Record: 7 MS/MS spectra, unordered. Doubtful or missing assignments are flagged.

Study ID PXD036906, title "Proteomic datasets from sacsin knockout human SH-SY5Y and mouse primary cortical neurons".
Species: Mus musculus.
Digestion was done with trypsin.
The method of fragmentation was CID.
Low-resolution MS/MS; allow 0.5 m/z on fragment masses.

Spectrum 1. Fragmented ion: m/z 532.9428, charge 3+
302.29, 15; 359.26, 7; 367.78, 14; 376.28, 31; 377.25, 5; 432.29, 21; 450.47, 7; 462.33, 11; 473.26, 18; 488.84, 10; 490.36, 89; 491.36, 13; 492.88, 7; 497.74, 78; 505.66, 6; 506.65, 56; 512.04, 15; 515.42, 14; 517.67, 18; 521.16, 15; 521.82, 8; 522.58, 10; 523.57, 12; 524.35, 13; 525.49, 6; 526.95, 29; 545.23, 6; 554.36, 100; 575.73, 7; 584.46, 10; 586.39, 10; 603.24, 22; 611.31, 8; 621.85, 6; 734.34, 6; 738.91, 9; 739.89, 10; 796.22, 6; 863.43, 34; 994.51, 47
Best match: not identified
Precursor neutral mass: 1595.807 Da

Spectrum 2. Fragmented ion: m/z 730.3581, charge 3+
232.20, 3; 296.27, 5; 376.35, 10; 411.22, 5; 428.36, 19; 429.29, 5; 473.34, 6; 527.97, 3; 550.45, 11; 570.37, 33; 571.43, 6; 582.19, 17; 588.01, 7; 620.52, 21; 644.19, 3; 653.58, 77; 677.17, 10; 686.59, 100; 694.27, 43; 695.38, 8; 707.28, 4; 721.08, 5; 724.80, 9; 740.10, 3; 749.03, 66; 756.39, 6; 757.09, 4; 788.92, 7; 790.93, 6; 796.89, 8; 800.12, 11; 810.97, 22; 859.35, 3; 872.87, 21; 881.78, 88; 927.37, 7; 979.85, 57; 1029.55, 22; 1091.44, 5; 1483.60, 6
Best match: (+229.16)-DRDNHC(+57.02)GLATAASYPVVN - 55%
Precursor neutral mass: 2188.052 Da
Fragment ions:
232.20 → y2
428.36 → y4
749.03 → y7
721.08 → b11(2+)
756.39 → b12(2+)
800.12 → b13(2+)
881.78 → b14(2+)
620.52 → b15(3+)
979.85 → b16(2+)
653.58 → b16(3+)
686.59 → b17(3+)
411.22 → y4-NH3
677.17 → b10-NH3(2+)
790.93 → b13-H2O(2+)
473.34 → a2
872.87 → b14-NH3(2+) or b14-H2O(2+)
724.80 → p-H2O(3+)
429.29 → y4 13C

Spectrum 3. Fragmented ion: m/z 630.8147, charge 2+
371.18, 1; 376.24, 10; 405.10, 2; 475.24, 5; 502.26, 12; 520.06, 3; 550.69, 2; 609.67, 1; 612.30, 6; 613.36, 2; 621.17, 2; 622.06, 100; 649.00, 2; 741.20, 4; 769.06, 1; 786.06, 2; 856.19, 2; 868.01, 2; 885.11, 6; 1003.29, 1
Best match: no reliable match
Precursor neutral mass: 1259.615 Da

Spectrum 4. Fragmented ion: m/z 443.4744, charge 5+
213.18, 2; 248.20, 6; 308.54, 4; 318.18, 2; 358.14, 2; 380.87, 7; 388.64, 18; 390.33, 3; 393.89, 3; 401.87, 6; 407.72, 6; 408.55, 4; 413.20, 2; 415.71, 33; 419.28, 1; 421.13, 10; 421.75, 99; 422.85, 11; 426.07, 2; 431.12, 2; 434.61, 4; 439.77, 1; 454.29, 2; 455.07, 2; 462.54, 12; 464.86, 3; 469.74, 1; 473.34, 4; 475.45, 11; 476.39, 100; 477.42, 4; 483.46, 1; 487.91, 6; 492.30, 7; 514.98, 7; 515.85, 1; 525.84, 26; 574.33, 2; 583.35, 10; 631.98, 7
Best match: unknown
Precursor neutral mass: 2212.336 Da

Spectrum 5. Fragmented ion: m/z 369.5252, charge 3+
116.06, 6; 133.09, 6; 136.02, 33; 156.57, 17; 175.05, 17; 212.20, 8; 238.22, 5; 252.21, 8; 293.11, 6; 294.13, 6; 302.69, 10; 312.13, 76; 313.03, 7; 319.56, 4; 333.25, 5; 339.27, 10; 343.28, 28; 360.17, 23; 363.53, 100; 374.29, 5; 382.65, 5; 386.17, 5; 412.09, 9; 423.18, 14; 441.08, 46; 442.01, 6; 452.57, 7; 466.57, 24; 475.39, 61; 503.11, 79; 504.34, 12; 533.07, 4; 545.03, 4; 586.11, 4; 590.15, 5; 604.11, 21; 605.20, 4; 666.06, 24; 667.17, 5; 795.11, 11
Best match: unassigned
Precursor neutral mass: 1105.554 Da

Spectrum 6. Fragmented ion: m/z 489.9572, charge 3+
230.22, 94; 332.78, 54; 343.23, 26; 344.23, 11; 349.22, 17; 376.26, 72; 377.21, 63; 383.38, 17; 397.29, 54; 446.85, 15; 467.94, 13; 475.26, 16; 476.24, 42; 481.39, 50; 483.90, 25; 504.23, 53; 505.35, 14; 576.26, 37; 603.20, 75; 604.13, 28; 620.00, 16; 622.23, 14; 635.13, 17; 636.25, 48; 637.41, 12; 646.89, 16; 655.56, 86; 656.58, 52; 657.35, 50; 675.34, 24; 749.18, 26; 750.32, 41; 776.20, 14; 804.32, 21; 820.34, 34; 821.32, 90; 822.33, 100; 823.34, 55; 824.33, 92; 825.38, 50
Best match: (+229.16)-YRDEVSLK(+229.16) - 60%
Precursor neutral mass: 1466.850 Da
Fragment ions:
376.26 → y1
576.26 → y3
675.34 → y4
804.32 → y5
332.78 → b3(2+)
397.29 → b4(2+)
446.85 → b5(2+)
636.25 → a3

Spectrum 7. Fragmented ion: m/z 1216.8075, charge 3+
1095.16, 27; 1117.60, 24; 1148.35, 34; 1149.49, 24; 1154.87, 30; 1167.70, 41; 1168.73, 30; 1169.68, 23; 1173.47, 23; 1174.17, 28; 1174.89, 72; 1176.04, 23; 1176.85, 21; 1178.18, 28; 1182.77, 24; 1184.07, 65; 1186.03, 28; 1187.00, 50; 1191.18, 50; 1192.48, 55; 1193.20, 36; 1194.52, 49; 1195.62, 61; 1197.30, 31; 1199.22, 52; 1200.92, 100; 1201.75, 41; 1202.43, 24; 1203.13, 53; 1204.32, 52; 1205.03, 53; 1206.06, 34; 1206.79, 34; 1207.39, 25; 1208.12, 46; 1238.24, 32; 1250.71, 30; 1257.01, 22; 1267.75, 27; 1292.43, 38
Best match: unidentified
Precursor neutral mass: 3647.401 Da